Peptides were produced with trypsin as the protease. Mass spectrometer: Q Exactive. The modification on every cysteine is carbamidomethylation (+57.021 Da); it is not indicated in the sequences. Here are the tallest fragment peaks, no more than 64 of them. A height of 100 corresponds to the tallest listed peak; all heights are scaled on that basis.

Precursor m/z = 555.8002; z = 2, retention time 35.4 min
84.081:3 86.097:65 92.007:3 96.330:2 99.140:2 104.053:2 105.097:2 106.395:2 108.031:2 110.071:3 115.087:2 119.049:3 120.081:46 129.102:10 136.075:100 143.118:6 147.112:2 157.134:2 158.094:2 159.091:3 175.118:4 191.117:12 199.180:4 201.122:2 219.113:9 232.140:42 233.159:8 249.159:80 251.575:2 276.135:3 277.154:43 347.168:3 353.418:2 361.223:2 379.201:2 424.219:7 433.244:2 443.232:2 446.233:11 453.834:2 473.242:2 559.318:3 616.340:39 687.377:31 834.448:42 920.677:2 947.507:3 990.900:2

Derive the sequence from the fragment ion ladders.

Precursor (2+) at m/z 555.8002: neutral mass 1109.586 Da.

y series from the C-terminal end, starting value H2O + H+ (19.018):
y1 175.118: +156.100 = R
y2 232.140: +57.022 = G
y3 347.168: +115.028 = D
y4 446.233: +99.065 = V
y5 559.318: +113.085 = L/I
y6 616.340: +57.022 = G
y7 687.377: +71.037 = A
y8 834.448: +147.071 = F
Last y ion to whole peptide (MH+): 276.15 = a gap that may be L/I + Y (this step gives no order)

b ions read from the N-terminal end; the starting point is a proton (1.007):
b2 277.154: +276.147 = a gap that may be L/I + Y (this step gives no order)
b3 424.219: +147.065 = F

That gives [276.147]FAGLVDGR; these steps do not settle the rest. I and L are not distinguished.

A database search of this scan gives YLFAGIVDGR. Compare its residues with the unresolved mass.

276.147: YL, 276.147 by calculation
Total: 1109.587 Da calculated, 1109.586 Da from the precursor.

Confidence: confident
Identified fragments: 86.097 immonium L/I | 120.081 immonium F | 136.075 immonium Y | 158.094 y1-17 | 175.118 y1 | 191.117 int FA-28 | 219.113 int FA | 232.140 y2 | 249.159 a2 | 276.135 int FAG | 277.154 b2 | 347.168 y3 | 424.219 b3 | 446.233 y4 | 559.318 y5 | 616.340 y6 | 687.377 y7 | 834.448 y8